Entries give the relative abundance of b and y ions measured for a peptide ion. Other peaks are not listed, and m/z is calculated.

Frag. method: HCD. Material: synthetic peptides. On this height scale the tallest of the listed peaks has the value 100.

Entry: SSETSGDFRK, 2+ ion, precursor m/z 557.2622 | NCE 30
x=147.113 y=18 (y1)
x=175.071 y=38 (b2)
x=303.214 y=8 (y2)
x=304.114 y=22 (b3)
x=405.162 y=13 (b4)
x=405.709 y=35 (y7++)
x=450.282 y=46 (y3)
x=470.230 y=29 (y8++)
x=513.746 y=33 (y9++)
x=622.331 y=47 (y5)
x=709.363 y=100 (y6)
x=810.410 y=99 (y7)
x=939.453 y=42 (y8)

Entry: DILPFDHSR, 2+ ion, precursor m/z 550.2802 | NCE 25
x=229.118 y=63 (b2)
x=262.151 y=1 (y2)
x=342.202 y=15 (b3)
x=379.683 y=100 (y6++)
x=399.210 y=4 (y3)
x=436.225 y=51 (y7++)
x=492.767 y=2 (y8++)
x=514.237 y=3 (y4)
x=661.305 y=4 (y5)
x=758.358 y=89 (y6)
x=871.442 y=9 (y7)

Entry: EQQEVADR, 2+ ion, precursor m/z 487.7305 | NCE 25
x=175.119 y=9 (y1)
x=258.108 y=28 (b2)
x=290.146 y=18 (y2)
x=359.180 y=21 (y6++)
x=361.183 y=100 (y3)
x=386.167 y=3 (b3)
x=423.209 y=4 (y7++)
x=460.251 y=55 (y4)
x=515.210 y=1 (b4)
x=589.294 y=54 (y5)
x=717.353 y=65 (y6)

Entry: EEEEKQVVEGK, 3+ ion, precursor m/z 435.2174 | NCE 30
x=147.113 y=20 (y1)
x=204.134 y=100 (y2)
x=216.626 y=7 (y4++)
x=259.092 y=16 (b2)
x=266.160 y=1 (y5++)
x=333.177 y=60 (y3)
x=394.237 y=13 (y7++)
x=432.245 y=94 (y4)
x=458.759 y=7 (y8++)
x=523.280 y=7 (y9++)
x=531.314 y=39 (y5)
x=587.801 y=3 (y10++)
x=659.372 y=14 (y6)
x=773.331 y=4 (b6)
x=787.467 y=4 (y7)
x=872.400 y=1 (b7)

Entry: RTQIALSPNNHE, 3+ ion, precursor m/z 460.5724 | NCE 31
x=193.611 y=5 (b3++)
x=250.153 y=7 (b4++)
x=258.156 y=5 (b2)
x=285.119 y=15 (y2)
x=285.672 y=19 (b5++)
x=305.633 y=43 (y5++)
x=349.149 y=12 (y6++)
x=385.730 y=7 (b7++)
x=386.215 y=71 (b3)
x=399.162 y=12 (y3)
x=499.299 y=75 (b4)
x=513.205 y=16 (y4)
x=570.336 y=100 (b5)
x=610.258 y=82 (y5)
x=683.420 y=54 (b6)
x=697.290 y=40 (y6)
x=770.452 y=11 (b7)
x=810.374 y=21 (y7)
x=881.411 y=4 (y8)

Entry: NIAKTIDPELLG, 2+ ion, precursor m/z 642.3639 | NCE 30
x=189.123 y=46 (y2)
x=228.134 y=30 (b2)
x=299.171 y=9 (b3)
x=302.207 y=4 (y3)
x=427.243 y=6 (b8++)
x=431.250 y=2 (y4)
x=491.764 y=23 (b9++)
x=528.314 y=13 (b5)
x=548.306 y=9 (b10++)
x=641.398 y=7 (b6)
x=756.425 y=36 (b7)
x=853.478 y=2 (b8)
x=857.461 y=5 (y8)
x=982.520 y=100 (b9)
x=985.556 y=3 (y9)
x=1056.594 y=8 (y10)
x=1095.604 y=46 (b10)

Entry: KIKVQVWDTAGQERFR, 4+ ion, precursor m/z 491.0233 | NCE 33
x=175.119 y=48 (y1)
x=242.186 y=8 (b2)
x=299.208 y=4 (b5++)
x=304.169 y=3 (y4++)
x=322.187 y=6 (y2)
x=348.742 y=3 (b6++)
x=368.198 y=3 (y5++)
x=396.709 y=8 (y6++)
x=432.228 y=18 (y7++)
x=452.254 y=1 (b12+++)
x=455.562 y=1 (y11+++)
x=478.288 y=4 (y3)
x=482.752 y=78 (y8++)
x=495.268 y=3 (b13+++)
x=499.295 y=5 (b8++)
x=540.265 y=100 (y9++)
x=547.302 y=3 (b14+++)
x=573.969 y=14 (y14+++)
x=611.664 y=9 (y15+++)
x=633.305 y=77 (y10++)
x=682.839 y=14 (y11++)
x=696.477 y=3 (b6)
x=746.868 y=8 (y12++)
x=796.402 y=13 (y13++)

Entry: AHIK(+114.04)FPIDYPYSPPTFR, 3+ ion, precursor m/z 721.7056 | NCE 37
x=175.119 y=17 (y1)
x=209.103 y=88 (b2)
x=260.648 y=2 (y4++)
x=309.174 y=14 (y5++)
x=322.187 y=50 (y2)
x=404.727 y=7 (b6++)
x=423.235 y=6 (y3)
x=482.748 y=5 (y8++)
x=520.288 y=35 (y4)
x=564.325 y=19 (b4)
x=600.314 y=37 (b9++)
x=617.341 y=100 (y5)
x=704.373 y=96 (y6)
x=711.394 y=29 (b5)
x=808.446 y=5 (b6)
x=867.436 y=58 (y7)
x=921.531 y=4 (b7)
x=964.489 y=95 (y8)
x=1036.557 y=6 (b8)
x=1127.552 y=13 (y9)
x=1199.621 y=5 (b9)
x=1242.579 y=11 (y10)
x=1452.716 y=2 (y12)